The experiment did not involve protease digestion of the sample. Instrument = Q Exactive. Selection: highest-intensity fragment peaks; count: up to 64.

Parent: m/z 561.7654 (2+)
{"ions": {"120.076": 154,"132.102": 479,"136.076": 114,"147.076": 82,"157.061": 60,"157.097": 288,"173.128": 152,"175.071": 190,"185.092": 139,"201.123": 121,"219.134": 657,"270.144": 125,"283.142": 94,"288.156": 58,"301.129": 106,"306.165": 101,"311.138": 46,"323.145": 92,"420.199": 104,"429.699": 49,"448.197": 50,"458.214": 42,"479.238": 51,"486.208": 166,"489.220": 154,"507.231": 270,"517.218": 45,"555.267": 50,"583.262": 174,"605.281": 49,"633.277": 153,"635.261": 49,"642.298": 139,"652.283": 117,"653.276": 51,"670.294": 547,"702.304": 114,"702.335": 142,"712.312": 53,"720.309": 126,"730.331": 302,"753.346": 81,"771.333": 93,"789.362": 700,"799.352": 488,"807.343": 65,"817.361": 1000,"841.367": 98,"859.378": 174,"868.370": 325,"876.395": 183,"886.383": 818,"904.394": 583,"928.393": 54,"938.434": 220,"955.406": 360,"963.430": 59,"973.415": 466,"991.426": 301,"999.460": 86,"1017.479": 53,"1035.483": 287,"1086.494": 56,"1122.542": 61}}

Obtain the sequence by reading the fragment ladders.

The precursor ion (m/z 561.7654, charge 2+) has a neutral mass of 1121.516 Da.

y series | from C-terminus | start H2O + H+ (19.018):
y1 132.102: +113.084 = L/I
y2 219.134: +87.032 = S
y3 306.165: +87.031 = S
y? 938.434: +632.269 = residues not identified by this step
y? 1035.483: +97.049 = P
The gap from the last y ion to the whole peptide (MH+) is 87.04, which corresponds to S

For the b series, read from the N-terminus and start from a proton (1.007):
b2 185.092: +184.085 = a mass that would fit P + S
b? 507.231: +322.139 = residues not identified by this step
b? 670.294: +163.063 = Y
b? 817.361: +147.067 = F
b? 904.394: +87.033 = S
b? 991.426: +87.032 = S
From the last b ion to the whole peptide (MH+ - H2O): 113.09 = L/I

From these steps alone: SP(322.139 Da)YFSSL. Read L as L or I.

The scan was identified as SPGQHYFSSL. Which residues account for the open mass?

322.139 = GQH (calculated 322.139)
Whole peptide: calculated 1121.514 Da, measured 1121.516.

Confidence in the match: confident
Assigned peaks: b7 = 817.361; b8-H2O = 886.383; a7 = 789.362; y2 = 219.134; b8 = 904.394; b6 = 670.294; b7-H2O = 799.352; y1 = 132.102; b9-H2O = 973.415; internal PGQHYF = 730.331; b9 = 991.426; a2 = 157.097; y9 = 1035.483; b5 = 507.231; y8 = 938.434; internal SS = 175.071; a8 = 876.395; internal PGQHY = 583.262; internal GQHY = 486.208; b5-H2O = 489.220; b2 = 185.092; a6 = 642.298; y2-H2O = 201.123; b6-H2O = 652.283; imm(Y) = 136.076; internal HY = 301.129; internal PGQH = 420.199; y3 = 306.165; internal PGQ = 283.142; internal GQH = 323.145; internal SS-CO = 147.076; internal SS-H2O = 157.061; a9 = 963.430; y3-H2O = 288.156; y9-H2O = 1017.479; a5 = 479.238; internal HYF = 448.197; internal YF = 311.138